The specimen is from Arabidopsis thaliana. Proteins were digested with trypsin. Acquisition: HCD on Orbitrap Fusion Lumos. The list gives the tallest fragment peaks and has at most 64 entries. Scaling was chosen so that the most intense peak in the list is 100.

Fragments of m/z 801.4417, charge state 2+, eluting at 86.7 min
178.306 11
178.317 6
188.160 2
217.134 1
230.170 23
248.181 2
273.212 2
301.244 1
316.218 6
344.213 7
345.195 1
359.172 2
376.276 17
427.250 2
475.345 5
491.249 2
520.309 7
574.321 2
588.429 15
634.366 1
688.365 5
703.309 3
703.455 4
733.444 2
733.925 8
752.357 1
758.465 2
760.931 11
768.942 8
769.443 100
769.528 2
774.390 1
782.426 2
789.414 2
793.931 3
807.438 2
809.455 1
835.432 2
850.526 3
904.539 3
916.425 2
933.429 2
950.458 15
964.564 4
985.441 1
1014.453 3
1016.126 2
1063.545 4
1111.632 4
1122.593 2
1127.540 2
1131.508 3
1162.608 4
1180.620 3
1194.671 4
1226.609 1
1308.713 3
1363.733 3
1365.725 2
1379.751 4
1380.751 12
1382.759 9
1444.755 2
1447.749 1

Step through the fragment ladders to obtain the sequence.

Since the precursor at m/z 801.4417 has charge 2+, its neutral mass is 1600.869 Da.

y series (read from the C-terminus; start 19.018, water plus a proton):
y1 376.276: +357.258 = K(+229.16)
y2 475.345: +99.069 = V
y3 588.429: +113.084 = L/I
y4 703.455: +115.026 = D
y5 850.526: +147.071 = F
y6 964.564: +114.038 = N
y7 1111.632: +147.068 = F
Whole peptide (MH+) minus the last y ion: 490.24 = a gap consistent with C(+57.02) + T, or M(+15.99) + N, after taking off the terminal +229.16

Stepping through the b ions from the N-terminus, beginning from a proton (1.007):
b1 344.213: +343.206 = N with the terminal +229.16
b2 491.249: +147.036 = M(+15.99)
b4 752.357: +261.108 = a gap consistent with F + N
b6 1014.453: +262.096 = a gap consistent with D + F, or M + M
b7 1127.540: +113.087 = L/I
b8 1226.609: +99.069 = V
Delta mass, final b ion to full peptide (MH+ minus water): 357.26 = K(+229.16)

Answer: the peptide is (+229.16)-NM(+15.99)FNFDLVK(+229.16), with calculated mass 1600.869 Da. The steps do not tell L from I, so the letters chosen there are not shown by the ladders.

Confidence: firm
Fragment assignments:
m/z 230.170: intact tag
m/z 316.218: a1
m/z 344.213: b1
m/z 376.276: y1
m/z 427.250: b2-CH4SO
m/z 475.345: y2
m/z 491.249: b2
m/z 574.321: b3-CH4SO
m/z 588.429: y3
m/z 688.365: b4-CH4SO
m/z 703.455: y4
m/z 752.357: b4
m/z 769.443: precursor-CH4SO 2+
m/z 835.432: b5-CH4SO
m/z 850.526: y5
m/z 950.458: b6-CH4SO
m/z 964.564: y6
m/z 1014.453: b6
m/z 1063.545: b7-CH4SO
m/z 1111.632: y7
m/z 1127.540: b7
m/z 1162.608: b8-CH4SO
m/z 1194.671: y8-CH4SO
m/z 1226.609: b8